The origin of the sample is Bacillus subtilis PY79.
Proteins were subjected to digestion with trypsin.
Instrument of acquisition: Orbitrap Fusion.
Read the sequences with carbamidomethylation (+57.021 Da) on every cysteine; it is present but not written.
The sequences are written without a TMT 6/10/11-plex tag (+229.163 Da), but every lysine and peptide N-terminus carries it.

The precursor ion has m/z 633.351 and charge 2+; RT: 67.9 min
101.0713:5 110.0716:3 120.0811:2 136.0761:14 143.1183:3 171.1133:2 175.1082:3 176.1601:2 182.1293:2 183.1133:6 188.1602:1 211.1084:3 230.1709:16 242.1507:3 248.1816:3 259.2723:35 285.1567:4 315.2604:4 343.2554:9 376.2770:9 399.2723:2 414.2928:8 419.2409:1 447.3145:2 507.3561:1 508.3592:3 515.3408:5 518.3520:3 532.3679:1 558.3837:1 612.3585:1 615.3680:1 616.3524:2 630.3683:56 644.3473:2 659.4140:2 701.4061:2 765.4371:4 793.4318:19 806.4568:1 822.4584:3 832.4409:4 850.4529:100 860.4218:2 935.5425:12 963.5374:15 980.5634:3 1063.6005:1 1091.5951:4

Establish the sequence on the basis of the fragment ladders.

The uncharged mass of the precursor at m/z 633.351 (2+) is 1264.687 Da.

b series, N-terminal end first, starting from the mass of a proton (1.007):
b1 343.2554: +342.2481 = L/I with the terminal +229.16
b2 414.2928: +71.0374 = A
b3 515.3408: +101.0480 = T
b4 630.3683: +115.0275 = D
b5 793.4318: +163.0635 = Y
b6 850.4529: +57.0211 = G
b7 963.5374: +113.0845 = L/I
b8 1091.5951: +128.0577 = Q
The whole peptide (MH+ - H2O) lies 156.09 above the last b ion, matching possibly R, or G + V

These singly charged ions give only part of the sequence: LATDYGLQ{156.09}. Read L as L or I.

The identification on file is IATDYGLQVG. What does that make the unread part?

156.09: VG, 156.090 by calculation
The peptide's calculated mass is 1264.687 Da.

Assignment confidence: 0.99
Interpreted peaks:
101.0713: imm. Q
136.0761: imm. Y
143.1183: internal-GL-CO
171.1133: internal-GL
175.1082: y2
230.1709: cleaved tag
242.1507: internal-LQ
285.1567: y3-H2O
315.2604: a1
343.2554: b1
414.2928: b2
515.3408: b3
612.3585: b4-H2O
630.3683: b4
765.4371: a5
793.4318: b5
822.4584: a6
832.4409: b6-H2O
850.4529: b6
935.5425: a7
963.5374: b7
1063.6005: a8
1091.5951: b8